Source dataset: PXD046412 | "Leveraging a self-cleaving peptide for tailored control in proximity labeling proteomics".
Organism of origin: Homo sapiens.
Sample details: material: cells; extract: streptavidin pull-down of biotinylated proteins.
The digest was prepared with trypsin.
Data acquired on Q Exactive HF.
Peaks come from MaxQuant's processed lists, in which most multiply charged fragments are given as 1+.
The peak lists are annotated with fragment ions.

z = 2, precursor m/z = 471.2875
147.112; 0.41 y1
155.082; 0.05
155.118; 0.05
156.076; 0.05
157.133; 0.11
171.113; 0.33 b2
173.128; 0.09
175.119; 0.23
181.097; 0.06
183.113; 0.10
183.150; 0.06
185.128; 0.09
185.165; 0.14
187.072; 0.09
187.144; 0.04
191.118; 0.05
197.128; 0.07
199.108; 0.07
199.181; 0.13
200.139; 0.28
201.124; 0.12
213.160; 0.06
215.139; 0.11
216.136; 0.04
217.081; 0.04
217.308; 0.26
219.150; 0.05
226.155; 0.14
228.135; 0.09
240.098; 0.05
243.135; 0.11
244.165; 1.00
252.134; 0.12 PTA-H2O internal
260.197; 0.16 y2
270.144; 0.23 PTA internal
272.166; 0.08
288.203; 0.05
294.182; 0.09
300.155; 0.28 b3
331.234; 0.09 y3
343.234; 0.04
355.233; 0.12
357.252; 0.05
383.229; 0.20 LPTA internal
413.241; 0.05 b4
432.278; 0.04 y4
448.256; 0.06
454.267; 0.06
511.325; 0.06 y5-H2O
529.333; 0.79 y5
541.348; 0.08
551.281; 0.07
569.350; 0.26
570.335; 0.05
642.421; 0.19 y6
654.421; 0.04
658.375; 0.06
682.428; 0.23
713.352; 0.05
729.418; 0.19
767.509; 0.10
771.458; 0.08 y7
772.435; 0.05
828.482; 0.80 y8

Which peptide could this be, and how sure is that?
IGELPTALK
Probability: 99%

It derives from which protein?
Cytoskeleton-associated protein 5 (CKAP5, Q14008), residues 898 to 906.

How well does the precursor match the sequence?
Compared with the calculated m/z (471.2869), the error amounts to +1.2 ppm.